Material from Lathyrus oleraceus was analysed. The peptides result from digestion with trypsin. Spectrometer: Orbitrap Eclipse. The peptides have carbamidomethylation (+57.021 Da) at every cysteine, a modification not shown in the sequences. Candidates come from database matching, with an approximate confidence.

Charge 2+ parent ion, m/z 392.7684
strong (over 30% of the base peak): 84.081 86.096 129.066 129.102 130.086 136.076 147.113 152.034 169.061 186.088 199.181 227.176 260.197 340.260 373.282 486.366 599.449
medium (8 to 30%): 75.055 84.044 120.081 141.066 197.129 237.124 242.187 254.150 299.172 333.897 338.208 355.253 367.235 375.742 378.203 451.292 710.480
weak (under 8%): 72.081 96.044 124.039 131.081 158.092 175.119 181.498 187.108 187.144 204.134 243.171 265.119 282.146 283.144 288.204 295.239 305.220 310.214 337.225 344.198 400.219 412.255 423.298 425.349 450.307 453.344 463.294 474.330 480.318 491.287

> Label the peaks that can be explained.
y1 at 147.113; y2 at 260.197; y3 at 373.282; y4 at 486.366; y5 at 599.449; b2 at 186.088; b3 at 299.172; b4 at 412.255; y1-18 at 129.102; y1-17 at 130.086; y2-18 at 242.187; y2-17 at 243.171; y6-17 at 710.480; b2-17 at 169.061; b3-17 at 282.146; a2 at 158.092; internal LL-28 at 199.181; internal LL at 227.176; internal LLL at 340.260; internal LLLL at 453.344; imm(Q-17) at 84.044; imm(K-17) at 84.081; imm(L/I) at 86.096

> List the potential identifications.
GQLLLLK [99%]